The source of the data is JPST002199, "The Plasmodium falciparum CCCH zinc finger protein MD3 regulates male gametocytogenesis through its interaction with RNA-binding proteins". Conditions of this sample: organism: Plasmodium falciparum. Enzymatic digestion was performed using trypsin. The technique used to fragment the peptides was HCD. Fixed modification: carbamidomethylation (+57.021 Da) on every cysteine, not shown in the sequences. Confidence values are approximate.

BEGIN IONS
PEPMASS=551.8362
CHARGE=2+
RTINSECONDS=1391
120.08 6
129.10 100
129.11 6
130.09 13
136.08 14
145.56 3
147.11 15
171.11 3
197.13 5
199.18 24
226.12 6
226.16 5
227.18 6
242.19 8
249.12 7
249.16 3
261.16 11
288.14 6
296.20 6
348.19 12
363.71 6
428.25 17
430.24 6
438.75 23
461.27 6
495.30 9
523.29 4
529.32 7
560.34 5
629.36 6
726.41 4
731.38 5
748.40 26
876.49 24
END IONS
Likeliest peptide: ILKGMVISNK (secure)
Molecular formula: C49H91N13O13S | Precursor error: -0.1 ppm | Share of listed intensity explained: 73% | Backbone bonds with an ion: 8 of 9 | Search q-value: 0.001
Ion assignments:
147.11,y1
261.16,y2
348.19,y3
461.27,y4
560.34,y5
748.40,y7
876.49,y8
438.75,y8^2
495.30,y9^2
227.18,b2
129.10,y1-H2O
130.09,y1-NH3
731.38,y7-NH3
430.24,y8-NH3^2
199.18,a2
242.19,internal LK
288.14,internal GMV